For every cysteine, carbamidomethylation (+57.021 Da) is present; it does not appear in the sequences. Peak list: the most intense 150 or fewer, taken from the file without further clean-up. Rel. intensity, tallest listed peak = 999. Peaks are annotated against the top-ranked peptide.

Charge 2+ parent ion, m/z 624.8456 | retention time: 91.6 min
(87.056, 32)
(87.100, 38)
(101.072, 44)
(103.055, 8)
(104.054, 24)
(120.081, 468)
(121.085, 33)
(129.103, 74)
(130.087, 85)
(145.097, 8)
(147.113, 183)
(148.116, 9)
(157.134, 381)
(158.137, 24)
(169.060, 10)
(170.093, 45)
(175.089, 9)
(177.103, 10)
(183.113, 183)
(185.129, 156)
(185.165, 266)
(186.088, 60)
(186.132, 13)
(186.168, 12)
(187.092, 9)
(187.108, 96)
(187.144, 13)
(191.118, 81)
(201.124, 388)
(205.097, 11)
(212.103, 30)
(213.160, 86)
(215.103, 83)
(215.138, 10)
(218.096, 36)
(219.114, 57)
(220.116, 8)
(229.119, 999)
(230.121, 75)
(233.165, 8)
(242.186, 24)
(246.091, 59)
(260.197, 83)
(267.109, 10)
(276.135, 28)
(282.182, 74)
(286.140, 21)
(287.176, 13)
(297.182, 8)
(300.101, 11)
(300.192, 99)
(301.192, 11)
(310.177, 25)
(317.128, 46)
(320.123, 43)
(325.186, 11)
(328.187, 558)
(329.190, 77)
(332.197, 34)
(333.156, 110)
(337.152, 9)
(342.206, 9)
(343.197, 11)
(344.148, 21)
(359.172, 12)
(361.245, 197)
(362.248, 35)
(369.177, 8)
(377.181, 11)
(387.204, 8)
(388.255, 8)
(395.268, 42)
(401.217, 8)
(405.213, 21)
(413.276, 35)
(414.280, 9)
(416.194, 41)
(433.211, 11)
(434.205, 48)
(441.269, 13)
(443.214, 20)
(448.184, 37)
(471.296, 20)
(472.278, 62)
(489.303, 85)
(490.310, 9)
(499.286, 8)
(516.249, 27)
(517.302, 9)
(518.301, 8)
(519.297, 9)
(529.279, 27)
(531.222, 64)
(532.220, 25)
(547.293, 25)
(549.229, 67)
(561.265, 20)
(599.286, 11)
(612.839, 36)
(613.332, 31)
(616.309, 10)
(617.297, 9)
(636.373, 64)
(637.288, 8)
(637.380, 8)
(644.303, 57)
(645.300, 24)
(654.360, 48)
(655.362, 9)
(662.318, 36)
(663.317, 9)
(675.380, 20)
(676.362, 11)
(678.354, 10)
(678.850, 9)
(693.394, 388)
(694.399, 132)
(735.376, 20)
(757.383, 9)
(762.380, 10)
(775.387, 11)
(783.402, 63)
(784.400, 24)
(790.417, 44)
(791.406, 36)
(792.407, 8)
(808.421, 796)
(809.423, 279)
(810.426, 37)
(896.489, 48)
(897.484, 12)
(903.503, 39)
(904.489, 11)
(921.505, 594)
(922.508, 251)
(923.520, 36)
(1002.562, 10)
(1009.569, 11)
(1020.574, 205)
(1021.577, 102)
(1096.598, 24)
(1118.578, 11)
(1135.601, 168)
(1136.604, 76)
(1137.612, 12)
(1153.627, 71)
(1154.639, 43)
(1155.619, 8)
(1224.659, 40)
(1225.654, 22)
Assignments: y(1) +K at 147.113, y(2) +L at 260.197, y(3) +T at 361.245, y(4) +Q at 489.303, y(5) +F at 636.373, y(6) +G at 693.394, y(7) +D at 808.421, y(8) +L at 921.505, y(9) +V at 1020.574, y(10) +D at 1135.601, b(2) +LD at 229.119, b(3) +V at 328.187, b(4) +L at 441.269, y(1)-18 at 129.103, y(1)-17 at 130.087, y(2)-18 at 242.186, y(4)-18 at 471.296, y(4)-17 at 472.278, y(6)-18 at 675.380, y(6)-17 at 676.362, y(7)-18 at 790.417, y(8)-18 at 903.503, y(9)-18 at 1002.562, y(10)-17 at 1118.578, b(3)-18 at 310.177, a(2) at 201.124, a(3) at 300.192, a(4) at 413.276, internal GF-28 at 177.103, internal VL-28 at 185.165, internal DV-28 at 187.108, internal TL-28 at 187.144, internal GF at 205.097, internal VL at 213.160, internal DV at 215.103, internal TL at 215.138, internal FQ at 276.135, internal LDG at 286.140, internal DGF at 320.123, internal QTL-18 at 325.186, internal GFQ at 333.156, internal QTL at 343.197, internal FQT-18 at 359.172, internal FQT at 377.181, internal LDGF at 433.211, internal GFQT at 434.205, internal DVLD at 443.214, internal DGFQ at 448.184, imm(Q) at 101.072, imm(F) at 120.081, imm(F)+i at 121.085, y(1)+i at 148.116, internal VL-28+i at 186.168, b(2)+i at 230.121, b(3)+i at 329.190, y(3)+i at 362.248, a(4)+i at 414.280, y(4)+i at 490.310, y(5)+i at 637.380, y(6)+i at 694.399, y(7)+i at 809.423, y(7)+2i at 810.426, y(8)+i at 922.508, y(8)+2i at 923.520, y(9)+i at 1021.577, y(10)+i at 1136.604, y(10)+2i at 1137.612
Suggested sequence: LDVLDGFQTLK
Probability correct: 0.99
Next best: n/a
Monoisotopic mass: 1247.6762 Da | Species: Paracoccus denitrificans | Precursor neutral mass: 1247.677 Da | Order not shown by the fragments: none
Probable co-eluting peptide: ALFANMAGSLIEHEQIK (3+, m/z 624.66): b(2) at 185.129, b(3) at 332.197, y(3) at 388.255, y(4) at 517.302, y(5) at 654.360, y(6) at 783.402, y(7) at 896.489, y(8) at 1009.569, y(9) at 1096.598, y(10) at 1153.627, y(11) at 1224.659

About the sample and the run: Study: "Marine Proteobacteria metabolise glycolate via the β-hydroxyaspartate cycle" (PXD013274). organism=Paracoccus denitrificans PD1222. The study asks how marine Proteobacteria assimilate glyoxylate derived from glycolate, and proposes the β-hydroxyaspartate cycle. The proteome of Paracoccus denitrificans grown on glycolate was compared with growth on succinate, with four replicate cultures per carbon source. Sample conditions: strain: PD1222; material: cells; time: mid-exponential phase; extract: SDS lysate, tryptic peptides (SP3). The peptides result from digestion with trypsin. The measurements were made on Q Exactive.